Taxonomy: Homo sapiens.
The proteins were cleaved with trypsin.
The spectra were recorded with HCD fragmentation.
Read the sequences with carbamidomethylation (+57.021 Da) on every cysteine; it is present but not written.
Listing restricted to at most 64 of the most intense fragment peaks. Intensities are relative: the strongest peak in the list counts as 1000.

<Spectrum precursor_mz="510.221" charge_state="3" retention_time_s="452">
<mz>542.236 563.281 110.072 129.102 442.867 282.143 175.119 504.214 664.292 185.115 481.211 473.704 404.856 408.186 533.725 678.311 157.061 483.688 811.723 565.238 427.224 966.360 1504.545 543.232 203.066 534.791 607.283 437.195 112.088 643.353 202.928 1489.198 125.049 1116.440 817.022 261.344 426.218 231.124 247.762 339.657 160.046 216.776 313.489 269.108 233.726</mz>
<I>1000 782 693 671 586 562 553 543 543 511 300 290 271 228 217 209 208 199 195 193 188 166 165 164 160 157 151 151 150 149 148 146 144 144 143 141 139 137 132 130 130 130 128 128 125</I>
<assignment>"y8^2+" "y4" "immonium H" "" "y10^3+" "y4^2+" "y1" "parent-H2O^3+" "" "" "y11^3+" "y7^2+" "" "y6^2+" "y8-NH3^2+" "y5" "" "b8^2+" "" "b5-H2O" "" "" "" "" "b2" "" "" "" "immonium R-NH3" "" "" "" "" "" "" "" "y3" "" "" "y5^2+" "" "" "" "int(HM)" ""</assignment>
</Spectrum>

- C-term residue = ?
  Arginine (R).

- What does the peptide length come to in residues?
  Residue count: 12.

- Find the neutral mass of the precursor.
  The value is 1527.641 Da, the product of (m/z − 1.00728) and 3.

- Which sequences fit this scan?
  SDDKHMHDHNHR
Estimated confidence: almost certain